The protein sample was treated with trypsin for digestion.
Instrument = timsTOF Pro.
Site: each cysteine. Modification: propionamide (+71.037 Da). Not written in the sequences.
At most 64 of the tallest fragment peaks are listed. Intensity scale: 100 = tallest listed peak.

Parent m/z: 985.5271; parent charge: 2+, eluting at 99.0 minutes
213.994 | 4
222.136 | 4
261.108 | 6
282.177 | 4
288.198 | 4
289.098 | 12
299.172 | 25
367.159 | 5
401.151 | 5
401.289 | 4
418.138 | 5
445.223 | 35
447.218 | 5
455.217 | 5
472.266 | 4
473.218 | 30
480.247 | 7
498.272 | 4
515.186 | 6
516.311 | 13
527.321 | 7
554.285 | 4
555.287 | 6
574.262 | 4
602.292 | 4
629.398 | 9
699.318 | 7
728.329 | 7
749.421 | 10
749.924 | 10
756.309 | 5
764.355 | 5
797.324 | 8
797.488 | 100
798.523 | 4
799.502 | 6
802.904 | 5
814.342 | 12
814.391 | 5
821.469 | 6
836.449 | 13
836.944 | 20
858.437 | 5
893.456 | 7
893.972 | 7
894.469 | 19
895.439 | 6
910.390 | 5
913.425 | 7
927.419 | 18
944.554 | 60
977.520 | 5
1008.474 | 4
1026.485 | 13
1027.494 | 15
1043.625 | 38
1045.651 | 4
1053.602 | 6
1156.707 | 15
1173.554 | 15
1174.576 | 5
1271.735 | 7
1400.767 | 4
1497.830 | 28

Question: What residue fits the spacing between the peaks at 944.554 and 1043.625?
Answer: The two peaks differ by 99.071; this matches valine (V), residue mass 99.068.

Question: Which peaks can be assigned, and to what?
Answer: 288.20 -> y2+, 289.10 -> int(NC), 299.17 -> b3+, 401.15 -> int(CPE), 401.29 -> y3+, 445.22 -> a4+, 455.22 -> int(PEDI), 473.22 -> b4+, 516.31 -> y4+, 554.29 -> int(PEDIV), 629.40 -> y5+, 699.32 -> b6+, 749.42 -> y13++, 749.92 -> y13++ isotope, 797.32 -> b7-NH3+, 797.49 -> y7+, 814.34 -> b7+, 836.45 -> y14++, 836.94 -> y14++ isotope, 893.46 -> y15++, 910.39 -> b8-NH3+, 927.42 -> b8+, 944.55 -> y8+, 1008.47 -> b9-H2O+, 1026.49 -> b9+, 1027.49 -> b9+ isotope, 1043.63 -> y9+, 1156.71 -> y10+, 1173.55 -> b10+, 1271.74 -> y11+, 1400.77 -> y12+, 1497.83 -> y13+

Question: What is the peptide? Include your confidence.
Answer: AINCPEDIVFPALDILR (confidence 99%)

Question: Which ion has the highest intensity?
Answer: For m/z 797.488, the assignment is y7+: the last 7 residues (PALDILR), charge 1+.

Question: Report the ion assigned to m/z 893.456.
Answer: m/z 893.456 is labelled y15++, which refers to the last 15 residues (NCPEDIVFPALDILR), charge 2+.

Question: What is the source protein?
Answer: Phospholipase A-2-activating protein (PLAA, Q9Y263), residues 602 to 618.